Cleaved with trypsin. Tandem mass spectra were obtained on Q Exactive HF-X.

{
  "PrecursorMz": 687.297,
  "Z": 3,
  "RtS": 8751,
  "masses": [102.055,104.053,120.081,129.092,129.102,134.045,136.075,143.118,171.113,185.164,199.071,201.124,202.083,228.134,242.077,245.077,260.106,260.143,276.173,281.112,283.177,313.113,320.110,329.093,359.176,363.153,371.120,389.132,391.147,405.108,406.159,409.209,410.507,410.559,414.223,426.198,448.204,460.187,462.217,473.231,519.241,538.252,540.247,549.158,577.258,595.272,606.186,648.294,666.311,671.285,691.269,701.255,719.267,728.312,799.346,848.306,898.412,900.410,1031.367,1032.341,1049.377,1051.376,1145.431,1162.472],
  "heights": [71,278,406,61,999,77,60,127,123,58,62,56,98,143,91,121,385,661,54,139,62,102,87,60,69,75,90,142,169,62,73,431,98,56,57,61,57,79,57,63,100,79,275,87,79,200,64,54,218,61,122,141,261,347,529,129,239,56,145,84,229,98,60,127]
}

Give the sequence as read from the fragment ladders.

From precursor m/z 687.297 and charge 3+, the neutral mass comes to 2058.869 Da.

The y series goes from the C-terminus, and its starting value is water plus a proton (19.018):
y1 134.045: +115.027 = D
y2 281.112: +147.067 = F
y3 409.209: +128.097 = K
y4 540.247: +131.038 = M
y5 671.285: +131.038 = M
y6 728.312: +57.027 = G
y7 799.346: +71.034 = A
y8 898.412: +99.066 = V
Final y -> MH+: 1161.46 = a gap, left open

b series, read from the N-terminus, beginning at a proton (1.007):
b(n) 389.132: +388.125 = a gap, left open
b(n) 549.158: +160.026 = C(+57.02)
b(n) 606.186: +57.028 = G
b(n) 719.267: +113.081 = L/I
b(n) 848.306: +129.039 = E
b(n) 1049.377: +201.071 = tentatively N + S, order unknown
b(n) 1162.472: +113.095 = L/I

Together the steps give {388.125}C[+57.0215]GLE{201.071}LVAGMMKFD, with each open stretch written as its mass. Leu and Ile weigh the same, so both are written L.

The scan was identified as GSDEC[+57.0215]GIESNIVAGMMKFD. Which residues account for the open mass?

388.125 = GSDE (calculated 388.123)
201.071 = SN (calculated 201.075)
Its calculated mass is 2058.870 Da, and the precursor gives 2058.869.

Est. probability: 99%
What each peak is: y(1)+ = 134.05, y(2)+ = 281.11, y(3)+ = 409.21, y(4)+ = 540.25, y(5)+ = 671.29, y(6)+ = 728.31, y(7)+ = 799.35, y(8)+ = 898.41, b(4)+ = 389.13, b(5)+ = 549.16, b(6)+ = 606.19, b(7)+ = 719.27, b(8)+ = 848.31, b(10)+ = 1049.38, b(11)+ = 1162.47, b(3)-H2O+ = 242.08, b(4)-H2O+ = 371.12, b(7)-H2O+ = 701.26, b(10)-H2O+ = 1031.37, b(10)-NH3+ = 1032.34, b(11)-NH3+ = 1145.43, a(7)+ = 691.27, int. GI-CO = 143.12, int. GI = 171.11, int. SN = 202.08, int. NI = 228.13, int. DE = 245.08, int. AGM = 260.11, int. MK = 260.14, int. GMM = 320.11, int. VAGM = 359.18, int. AGMM = 391.15, int. DEC[+57.0215] = 405.11, int. GMMK = 448.20, int. EC[+57.0215]GI = 460.19, int. MMKF = 538.25, Imm-E = 102.06, Imm-M = 104.05, Imm-F = 120.08